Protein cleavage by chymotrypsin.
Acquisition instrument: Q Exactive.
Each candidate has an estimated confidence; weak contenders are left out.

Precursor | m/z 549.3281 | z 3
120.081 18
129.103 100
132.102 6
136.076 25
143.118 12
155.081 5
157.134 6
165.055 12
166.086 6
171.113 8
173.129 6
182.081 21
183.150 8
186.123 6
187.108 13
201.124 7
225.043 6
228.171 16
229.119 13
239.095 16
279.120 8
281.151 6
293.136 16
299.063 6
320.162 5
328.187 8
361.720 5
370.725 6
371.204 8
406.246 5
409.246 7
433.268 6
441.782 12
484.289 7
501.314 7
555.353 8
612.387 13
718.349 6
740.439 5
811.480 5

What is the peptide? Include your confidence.
DVRLKQAVEVVKVY
Conf.: 99%

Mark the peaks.
y1	182.081
y2	281.151
y3	409.246
b3	371.204
b4	484.289
b5	612.387
b6	740.439
b6 2+	370.725
b7	811.480
b7 2+	406.246
b6-H2O 2+	361.720
a2	187.108
int. VEV	328.187
Y immonium	136.076

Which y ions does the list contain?
y1, y2 and y3.

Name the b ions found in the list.
b3, b4, b5, b6 and b7.

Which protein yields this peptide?
Uncharacterized protein (NITMOv2_1890, A0A0K2GBI1), residues 150 to 163.

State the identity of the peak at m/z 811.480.
m/z 811.480 is assigned as b7, that is, the first 7 residues (DVRLKQA), charge 1+.